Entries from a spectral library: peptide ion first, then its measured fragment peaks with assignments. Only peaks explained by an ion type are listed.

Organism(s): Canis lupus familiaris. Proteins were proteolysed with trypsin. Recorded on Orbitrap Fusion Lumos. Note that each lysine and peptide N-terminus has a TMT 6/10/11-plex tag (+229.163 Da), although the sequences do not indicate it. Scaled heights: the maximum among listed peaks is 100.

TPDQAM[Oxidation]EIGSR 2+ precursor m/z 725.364
-----
'102.054': 2 = E immonium
'175.119': 7 = y1+
'230.170': 18 = tag ion
'245.123': 3 = y2-NH3+
'303.222': 14 = a1+
'331.218': 16 = b1+
'432.256': 9 = y4+
'543.297': 16 = b3+
'561.300': 5 = y5+
'671.353': 14 = b4+
'693.365': 100 = p-CH4SO++
'716.359': 4 = p-H2O++
'742.393': 6 = b5+
'825.424': 5 = b6-CH4SO+
'843.432': 24 = y8-CH4SO+
'954.471': 11 = b7-CH4SO+
'1055.512': 34 = y10-CH4SO+
'1119.512': 5 = y10+
-----
How sure: secure

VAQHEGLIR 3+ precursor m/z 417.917
-----
'110.071': 100 = H immonium
'158.092': 11 = y1-NH3+
'175.119': 55 = y1+
'187.071': 5 = int. EG
'230.170': 47 = tag ion
'271.176': 21 = y2-NH3+
'300.155': 10 = int. EGL
'301.244': 27 = a1+
'324.687': 9 = b4-NH3++
'329.238': 50 = b1+
'333.200': 8 = b4++
'372.281': 10 = a2+
'400.276': 82 = b2+
'426.233': 12 = b6++
'441.281': 5 = y4-NH3+
'458.309': 66 = y4+
'500.340': 26 = a3+
'528.335': 88 = b3+
'569.341': 12 = y5-H2O+
'587.352': 54 = y5+
'724.413': 11 = y6+
'834.466': 14 = y7-H2O+
-----
How sure: secure

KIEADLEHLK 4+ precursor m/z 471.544
-----
'102.055': 3 = E immonium
'110.071': 30 = H immonium
'230.170': 19 = tag ion
'294.218': 4 = b1++
'369.230': 3 = y4-H2O++
'376.276': 42 = y1+
'465.606': 6 = b8+++
'489.360': 40 = y2+
'626.418': 20 = y3+
'829.557': 5 = b3+
'1015.620': 100 = b5+
'1128.704': 18 = b6+
'1229.754': 8 = a7+
'1257.748': 31 = b7+
-----
How sure: secure